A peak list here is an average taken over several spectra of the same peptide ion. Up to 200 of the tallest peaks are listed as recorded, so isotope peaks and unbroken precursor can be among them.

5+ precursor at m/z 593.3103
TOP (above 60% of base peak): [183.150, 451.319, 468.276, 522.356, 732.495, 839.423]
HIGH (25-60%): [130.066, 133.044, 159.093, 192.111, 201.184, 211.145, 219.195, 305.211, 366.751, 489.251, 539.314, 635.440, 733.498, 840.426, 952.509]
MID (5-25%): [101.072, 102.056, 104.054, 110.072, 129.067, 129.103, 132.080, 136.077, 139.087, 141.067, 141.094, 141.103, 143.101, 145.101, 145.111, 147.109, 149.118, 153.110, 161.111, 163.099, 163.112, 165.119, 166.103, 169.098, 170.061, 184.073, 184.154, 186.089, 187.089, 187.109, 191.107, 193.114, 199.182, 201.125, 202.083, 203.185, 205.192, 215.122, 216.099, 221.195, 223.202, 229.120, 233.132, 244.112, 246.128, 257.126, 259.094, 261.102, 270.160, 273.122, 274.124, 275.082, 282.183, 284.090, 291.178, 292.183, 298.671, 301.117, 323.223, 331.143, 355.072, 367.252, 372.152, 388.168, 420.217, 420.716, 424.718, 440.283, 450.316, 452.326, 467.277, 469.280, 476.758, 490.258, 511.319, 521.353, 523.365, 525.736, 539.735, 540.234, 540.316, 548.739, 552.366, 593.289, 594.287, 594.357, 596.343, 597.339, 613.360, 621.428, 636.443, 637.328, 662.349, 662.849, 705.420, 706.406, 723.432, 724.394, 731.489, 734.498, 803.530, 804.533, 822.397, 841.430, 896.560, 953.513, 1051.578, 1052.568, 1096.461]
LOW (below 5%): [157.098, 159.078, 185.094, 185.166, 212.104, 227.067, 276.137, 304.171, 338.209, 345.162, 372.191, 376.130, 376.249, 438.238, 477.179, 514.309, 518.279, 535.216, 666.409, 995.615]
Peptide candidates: {"[iTRAQ8plex]-YAGQDIVSNASC[Carbamidomethyl]TTNC[Carbamidomethyl]LAPLAK[iTRAQ8plex]": "99%"}
Mods: an iTRAQ 8-plex tag on the N-terminus, carbamidomethylation on C12, carbamidomethylation on C16 and an iTRAQ 8-plex tag on K22
Calculated mass: 2961.5150 Da
Share of listed intensity explained: 45%
Bonds covered: 11 of 21
Organism: Escherichia coli
Order not shown by the fragments: G3-Q4, S8-L17
Fragment annotation:
mz,ion
101.072,Q immonium
133.044,C(cam) immonium
136.077,Y immonium
257.126,int. AGQ
273.122,int. SNA
282.183,int. LAP
301.117,int. GQD
305.211,intact tag
345.162,int. C[Carbamidomethyl]LA
366.751,y4(2+)
367.252,y4(2+) 13C
372.152,int. AGQD
372.191,int. VSNA
376.130,int. TNC[Carbamidomethyl]
388.168,int. NC[Carbamidomethyl]L
440.283,a1
451.319,y1
452.326,y1 13C
468.276,b1
469.280,b1 13C
477.179,int. C[Carbamidomethyl]TTN
511.319,a2
522.356,y2
523.365,y2 13C
539.314,b2
540.316,b2 13C
635.440,y3
636.443,y3 13C
724.394,b4
732.495,y4
733.498,y4 13C
734.498,y4 13C2
803.530,y5
804.533,y5 13C
822.397,b5-17
839.423,b5
840.426,b5 13C
841.430,b5 13C2
952.509,b6
953.513,b6 13C
1051.578,b7
1052.568,b7 13C

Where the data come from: Sample source (organism): Escherichia coli. Precursors were fragmented using HCD.